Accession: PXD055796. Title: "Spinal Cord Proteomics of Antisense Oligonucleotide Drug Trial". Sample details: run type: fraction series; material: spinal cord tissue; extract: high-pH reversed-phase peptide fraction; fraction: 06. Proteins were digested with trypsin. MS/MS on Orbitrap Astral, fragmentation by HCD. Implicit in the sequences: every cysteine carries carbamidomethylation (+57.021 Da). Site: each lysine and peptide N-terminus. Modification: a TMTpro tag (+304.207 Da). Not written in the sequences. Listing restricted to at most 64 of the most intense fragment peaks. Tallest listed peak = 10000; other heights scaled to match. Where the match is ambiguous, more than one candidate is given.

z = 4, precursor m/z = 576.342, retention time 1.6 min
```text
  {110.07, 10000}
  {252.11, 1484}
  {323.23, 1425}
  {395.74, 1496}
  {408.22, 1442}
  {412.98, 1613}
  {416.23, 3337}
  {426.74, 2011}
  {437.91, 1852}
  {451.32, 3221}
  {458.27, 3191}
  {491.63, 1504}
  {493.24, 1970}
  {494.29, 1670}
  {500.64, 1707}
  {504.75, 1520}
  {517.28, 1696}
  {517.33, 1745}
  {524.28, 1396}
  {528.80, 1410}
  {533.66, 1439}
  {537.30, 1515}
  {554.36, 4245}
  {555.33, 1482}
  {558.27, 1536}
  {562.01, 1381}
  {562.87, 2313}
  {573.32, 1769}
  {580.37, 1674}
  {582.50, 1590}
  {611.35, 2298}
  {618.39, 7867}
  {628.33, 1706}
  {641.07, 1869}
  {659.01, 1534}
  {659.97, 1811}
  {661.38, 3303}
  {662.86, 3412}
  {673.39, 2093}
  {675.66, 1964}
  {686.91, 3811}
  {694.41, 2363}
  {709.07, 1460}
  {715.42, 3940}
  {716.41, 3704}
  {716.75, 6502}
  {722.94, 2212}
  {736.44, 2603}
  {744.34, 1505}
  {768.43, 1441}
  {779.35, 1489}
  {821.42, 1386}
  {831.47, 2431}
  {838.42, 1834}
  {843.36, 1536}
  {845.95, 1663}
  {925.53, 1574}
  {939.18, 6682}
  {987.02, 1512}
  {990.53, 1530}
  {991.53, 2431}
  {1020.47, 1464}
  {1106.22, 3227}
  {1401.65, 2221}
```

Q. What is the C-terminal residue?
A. Lysine [K].

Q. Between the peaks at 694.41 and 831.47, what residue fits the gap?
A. The distance between the peaks is 137.06, which fits the residue mass of histidine (H), 137.06.

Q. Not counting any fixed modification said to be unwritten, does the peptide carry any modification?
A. No modifications to list.

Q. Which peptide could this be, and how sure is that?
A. LKQEQHVHNEK
How sure: firm, 99%

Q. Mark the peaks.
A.
110.07  imm(H)
618.39  b5++
554.36  b4++
686.91  b6++
662.86  y8++
416.23  y4++
451.32  y1+
458.27  b6+++
736.44  b7++
831.47  y4+
694.41  y3+
580.37  y2+

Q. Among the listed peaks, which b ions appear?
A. b4, b5, b6 and b7.

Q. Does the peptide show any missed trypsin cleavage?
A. missed=1; after K2.

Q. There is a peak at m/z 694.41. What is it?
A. That peak, m/z 694.41, is y3+: the last 3 residues (NEK), charge 1+.

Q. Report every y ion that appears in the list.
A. y1, y2, y3, y4 and y8.